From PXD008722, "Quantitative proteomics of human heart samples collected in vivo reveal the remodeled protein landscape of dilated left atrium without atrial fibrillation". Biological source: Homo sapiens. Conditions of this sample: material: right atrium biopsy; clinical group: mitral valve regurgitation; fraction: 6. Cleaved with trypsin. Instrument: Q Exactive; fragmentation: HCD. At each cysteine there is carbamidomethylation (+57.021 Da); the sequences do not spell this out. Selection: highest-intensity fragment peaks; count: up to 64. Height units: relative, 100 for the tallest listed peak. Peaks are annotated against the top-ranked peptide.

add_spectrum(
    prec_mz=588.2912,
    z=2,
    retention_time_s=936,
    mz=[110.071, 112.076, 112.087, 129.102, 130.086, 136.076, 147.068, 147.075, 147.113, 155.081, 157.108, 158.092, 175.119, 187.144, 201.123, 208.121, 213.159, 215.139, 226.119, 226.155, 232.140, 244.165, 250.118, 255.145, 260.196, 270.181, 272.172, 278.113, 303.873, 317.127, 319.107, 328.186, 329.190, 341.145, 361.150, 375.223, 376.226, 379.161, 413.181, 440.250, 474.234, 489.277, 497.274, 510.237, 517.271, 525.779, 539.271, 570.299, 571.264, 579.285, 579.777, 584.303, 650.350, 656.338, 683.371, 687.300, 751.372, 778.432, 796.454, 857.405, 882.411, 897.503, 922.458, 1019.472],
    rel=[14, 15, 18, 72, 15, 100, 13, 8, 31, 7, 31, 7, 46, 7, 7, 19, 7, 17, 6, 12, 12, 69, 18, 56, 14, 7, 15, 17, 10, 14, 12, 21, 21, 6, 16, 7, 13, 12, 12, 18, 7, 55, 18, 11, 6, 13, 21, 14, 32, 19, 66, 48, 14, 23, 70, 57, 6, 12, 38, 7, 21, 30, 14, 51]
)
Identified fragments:
175.119  y1
232.140  y2
489.277  y5
751.372  y7
882.411  y8
1019.472  y9
510.237  y9++
687.300  b5
857.405  b7
157.108  y1-H2O
158.092  y1-NH3
579.285  p-H2O++
579.777  p-NH3++
110.071  imm(H)
112.087  imm(R-NH3)
Plausible peptides:
#1 RHMFDVASGR (confidence 99%)
Mods: none
Theoretical neutral mass: 1174.5666 Da
Bond coverage: 7 of 9
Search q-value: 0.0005
From protein: Spermatogenesis-associated protein 20 (SPATA20, Q8TB22)
Protein positions: 541-550
Organism: Homo sapiens
Precursor neutral mass: 1174.568 Da
Order taken from the database: F4-D5, V6-A7